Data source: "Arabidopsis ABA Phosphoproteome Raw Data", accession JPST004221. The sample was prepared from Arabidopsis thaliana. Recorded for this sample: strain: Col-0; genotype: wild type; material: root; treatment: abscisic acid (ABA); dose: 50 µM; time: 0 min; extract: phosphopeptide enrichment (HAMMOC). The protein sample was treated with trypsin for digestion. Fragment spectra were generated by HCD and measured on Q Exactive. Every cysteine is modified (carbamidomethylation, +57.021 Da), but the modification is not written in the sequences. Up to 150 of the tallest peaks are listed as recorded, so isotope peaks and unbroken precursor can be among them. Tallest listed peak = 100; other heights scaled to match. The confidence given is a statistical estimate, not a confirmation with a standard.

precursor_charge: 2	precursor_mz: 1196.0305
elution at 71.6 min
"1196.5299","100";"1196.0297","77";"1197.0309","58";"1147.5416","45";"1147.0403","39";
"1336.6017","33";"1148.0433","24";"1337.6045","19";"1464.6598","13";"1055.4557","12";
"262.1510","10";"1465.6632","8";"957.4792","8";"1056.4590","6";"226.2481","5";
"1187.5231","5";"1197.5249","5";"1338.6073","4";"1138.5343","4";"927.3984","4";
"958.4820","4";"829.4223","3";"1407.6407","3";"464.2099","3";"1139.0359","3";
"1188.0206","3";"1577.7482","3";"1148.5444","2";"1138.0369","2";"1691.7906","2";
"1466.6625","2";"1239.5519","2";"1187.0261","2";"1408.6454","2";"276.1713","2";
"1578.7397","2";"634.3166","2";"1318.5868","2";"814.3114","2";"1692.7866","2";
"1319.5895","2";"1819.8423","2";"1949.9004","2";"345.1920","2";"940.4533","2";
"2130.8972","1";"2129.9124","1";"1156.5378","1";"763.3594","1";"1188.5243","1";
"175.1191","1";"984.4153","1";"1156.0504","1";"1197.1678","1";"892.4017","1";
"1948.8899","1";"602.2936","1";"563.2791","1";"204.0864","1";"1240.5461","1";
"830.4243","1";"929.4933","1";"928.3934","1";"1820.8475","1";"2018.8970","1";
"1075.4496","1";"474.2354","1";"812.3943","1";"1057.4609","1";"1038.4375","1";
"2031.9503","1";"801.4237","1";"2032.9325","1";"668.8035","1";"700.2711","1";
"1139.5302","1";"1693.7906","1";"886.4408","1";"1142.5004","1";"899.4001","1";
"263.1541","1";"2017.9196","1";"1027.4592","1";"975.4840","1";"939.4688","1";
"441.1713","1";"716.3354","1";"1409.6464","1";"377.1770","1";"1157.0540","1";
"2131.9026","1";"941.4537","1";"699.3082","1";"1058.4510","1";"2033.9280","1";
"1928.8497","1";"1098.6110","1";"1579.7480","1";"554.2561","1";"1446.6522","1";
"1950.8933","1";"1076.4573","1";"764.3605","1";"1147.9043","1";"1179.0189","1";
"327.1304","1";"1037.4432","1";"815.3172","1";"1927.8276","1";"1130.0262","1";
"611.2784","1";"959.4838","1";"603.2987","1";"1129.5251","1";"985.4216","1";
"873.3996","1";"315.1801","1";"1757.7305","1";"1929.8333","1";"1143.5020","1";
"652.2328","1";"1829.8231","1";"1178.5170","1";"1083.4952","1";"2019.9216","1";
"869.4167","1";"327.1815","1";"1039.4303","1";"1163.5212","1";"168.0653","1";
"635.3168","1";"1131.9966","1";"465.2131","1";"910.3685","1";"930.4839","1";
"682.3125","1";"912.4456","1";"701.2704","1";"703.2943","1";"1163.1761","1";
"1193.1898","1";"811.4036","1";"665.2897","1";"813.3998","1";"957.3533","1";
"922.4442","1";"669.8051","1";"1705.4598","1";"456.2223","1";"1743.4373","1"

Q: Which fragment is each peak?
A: y1+ +R 175.1191; y2+ +S 262.1510; y3+ +D 377.1770; y4+ +S 464.2099; y5+ +V 563.2791; y6+ +A 634.3166; y7+ +E 763.3594; y8+ +E 892.4017; y10+ +SY 1142.5004; y11+ +P 1239.5519; y13+ +AP 1407.6407; y14+ +G 1464.6598; y15+ +I 1577.7482; y16+ +N 1691.7906; y17+ +Q 1819.8423; y18+ +E 1948.8899; y19++ +S[Phospho] 1058.4510; b2+ +KF 276.1713; b5+ +S[Phospho]EQ 700.2711; b6+ +N 814.3114; b7+ +I 927.3984; b8+ +G 984.4153; b9+ +A 1055.4557; b12+ +PPS 1336.6017; b12++ 668.8035; b15+ +YEE 1757.7305; b19+ 2129.9124; y11-H2O++ 611.2784; y14-H2O+ 1446.6522; y19-H3PO4+ 2017.9196; b3-H3PO4+ 345.1920; b4-H3PO4+ 474.2354; b5-H3PO4+ 602.2936; b6-H3PO4+ 716.3354; b7-H3PO4+ 829.4223; b7-NH3+ 910.3685; b8-H3PO4+ 886.4408; b9-H3PO4+ 957.4792; b9-H2O+ 1037.4432; b9-NH3+ 1038.4375; b12-H2O+ 1318.5868; a7+ 899.4001; a9+ 1027.4592; parent-H3PO4++ 1147.0403; parent-H2O++ 1187.0261; parent-NH3++ 1187.5231; parent++ 1196.0297; internal PPSYEE 703.2943; y2+ isotope 263.1541; y4+ isotope 465.2131; b5-H3PO4+ isotope 603.2987; y6+ isotope 635.3168; b5+ isotope 701.2704; y7+ isotope 764.3605; b6+ isotope 815.3172; b7-H3PO4+ isotope 830.4243; b7+ isotope 928.3934; b9-H3PO4+ isotope 958.4820; b9-H3PO4+ 2nd isotope 959.4838; b8+ isotope 985.4216; b9+ isotope 1056.4590; b9+ 2nd isotope 1057.4609; y10+ isotope 1143.5020; parent-H3PO4++ isotope 1147.5416; parent-H3PO4++ 2nd isotope 1148.0433; parent-H3PO4++ 3rd isotope 1148.5444; parent-NH3++ isotope 1188.0206; parent-NH3++ 2nd isotope 1188.5243; parent++ isotope 1196.5299; parent++ 2nd isotope 1197.0309; parent++ 3rd isotope 1197.5249; y11+ isotope 1240.5461; b12-H2O+ isotope 1319.5895; b12+ isotope 1337.6045; b12+ 2nd isotope 1338.6073; y13+ isotope 1408.6454; y13+ 2nd isotope 1409.6464; y14+ isotope 1465.6632; y14+ 2nd isotope 1466.6625; y15+ isotope 1578.7397; y15+ 2nd isotope 1579.7480; y16+ isotope 1692.7866; y16+ 2nd isotope 1693.7906; y17+ isotope 1820.8475; y18+ isotope 1949.9004; y18+ 2nd isotope 1950.8933

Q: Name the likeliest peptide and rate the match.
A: KFS[Phospho]EQNIGAPPSYEEAVSDSR
Estimated confidence: very high
Runners-up: none found